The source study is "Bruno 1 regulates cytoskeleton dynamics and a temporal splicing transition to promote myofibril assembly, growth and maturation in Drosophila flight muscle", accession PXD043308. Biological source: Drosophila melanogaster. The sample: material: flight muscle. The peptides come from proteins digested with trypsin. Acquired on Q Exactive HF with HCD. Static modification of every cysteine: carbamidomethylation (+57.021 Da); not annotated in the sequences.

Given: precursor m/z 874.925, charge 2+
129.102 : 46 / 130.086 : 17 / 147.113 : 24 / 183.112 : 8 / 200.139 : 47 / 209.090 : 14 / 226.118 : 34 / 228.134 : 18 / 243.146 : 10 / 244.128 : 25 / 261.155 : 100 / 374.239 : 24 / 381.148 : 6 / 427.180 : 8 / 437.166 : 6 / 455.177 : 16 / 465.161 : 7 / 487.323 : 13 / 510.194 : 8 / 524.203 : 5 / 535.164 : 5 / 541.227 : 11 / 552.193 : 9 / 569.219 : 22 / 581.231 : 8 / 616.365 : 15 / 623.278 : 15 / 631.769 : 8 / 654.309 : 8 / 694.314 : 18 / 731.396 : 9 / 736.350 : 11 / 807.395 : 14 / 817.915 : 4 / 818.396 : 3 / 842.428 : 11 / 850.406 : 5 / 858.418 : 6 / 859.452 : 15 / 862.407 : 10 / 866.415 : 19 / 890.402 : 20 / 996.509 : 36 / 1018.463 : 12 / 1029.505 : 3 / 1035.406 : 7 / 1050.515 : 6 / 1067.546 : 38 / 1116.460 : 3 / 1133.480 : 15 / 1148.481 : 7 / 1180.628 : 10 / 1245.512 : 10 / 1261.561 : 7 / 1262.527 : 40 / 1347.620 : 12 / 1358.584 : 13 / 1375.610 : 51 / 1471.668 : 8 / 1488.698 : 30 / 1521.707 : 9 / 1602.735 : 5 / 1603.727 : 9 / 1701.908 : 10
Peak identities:
mz,ion
129.102,y1-H2O
130.086,y1-NH3
147.113,y1
200.139,a2
228.134,b2
243.146,y2-H2O
244.128,y2-NH3
261.155,y2
374.239,y3
455.177,internal LN(-17.03)DE
487.323,y4
510.194,internal HQDE
541.227,a5
552.193,b5-NH3
569.219,b5
616.365,y5
631.769,b11++
731.396,y6
842.428,y7-NH3
859.452,y7
862.407,a8
866.415,p-NH3++
890.402,b8
996.509,y8
1018.463,b9
1050.515,y9-NH3
1067.546,y9
1116.460,b10-NH3
1133.480,b10
1180.628,y10
1245.512,b11-NH3
1262.527,b11
1347.620,a12
1358.584,b12-NH3
1375.610,b12
1471.668,b13-NH3
1488.698,b13
1521.707,y13
1602.735,b14
1603.727,b14 iso1
Match: NLN(-17.03)DEIAHQDELINK
Confidence in the match: 70%
Next best: n/a